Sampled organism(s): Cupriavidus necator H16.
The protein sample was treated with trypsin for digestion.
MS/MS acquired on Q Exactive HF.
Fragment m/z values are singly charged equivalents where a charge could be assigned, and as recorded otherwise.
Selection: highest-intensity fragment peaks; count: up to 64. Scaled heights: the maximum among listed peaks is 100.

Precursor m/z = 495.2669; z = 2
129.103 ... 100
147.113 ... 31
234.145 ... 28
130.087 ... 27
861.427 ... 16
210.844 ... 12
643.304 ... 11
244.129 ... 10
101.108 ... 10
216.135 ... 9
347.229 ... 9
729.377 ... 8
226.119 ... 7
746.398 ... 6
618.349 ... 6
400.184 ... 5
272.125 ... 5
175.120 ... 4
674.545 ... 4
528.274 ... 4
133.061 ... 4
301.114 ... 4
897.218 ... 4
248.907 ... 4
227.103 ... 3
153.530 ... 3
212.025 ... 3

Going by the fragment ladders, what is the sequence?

Converting the precursor at m/z 495.2669 (2+) to neutral mass gives 988.519 Da.

Here is the y series, read from the C-terminus and starting from water plus a proton (19.018):
y1 147.113: +128.095 = K
y2 234.145: +87.032 = S
y3 347.229: +113.084 = L/I
y ion 618.349: +271.120 = maybe D + R; order not shown
y ion 746.398: +128.049 = Q
y ion 861.427: +115.029 = D
Delta mass, final y ion to intact peptide (MH+): 128.10 = K

The b series goes from the N-terminus, and its starting value is a proton (1.007):
b2 244.129: +243.122 = maybe D + K, or R + S; order not shown
b ion 528.274: +284.145 = maybe F + H, or Q + R; order not shown
b ion 643.304: +115.030 = D
From the end of the b ladder to the whole peptide (MH+, less water): 328.21 = a stretch that the mass alone does not identify

From b 528.274, y 618.349 and the neutral mass: 156.09 = maybe R, or G + V; order not shown

Together the steps give KDQ[156.09]DLSK, with each open stretch written as its mass. L = Leu or Ile.

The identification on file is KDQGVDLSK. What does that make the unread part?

- GV: calculated 156.090, observed 156.09
Its calculated mass is 988.519 Da, and the precursor gives 988.519.

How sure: 99%
Peak labels:
101.108  a1
129.103  y1-18
130.087  y1-17
147.113  y1
216.135  a2
226.119  b2-18
227.103  b2-17
234.145  y2
244.129  b2
272.125  int(GVD)
301.114  int(DQG)
347.229  y3
400.184  int(DQGV)
528.274  b5
618.349  y6
643.304  b6
729.377  y7-17
746.398  y7
861.427  y8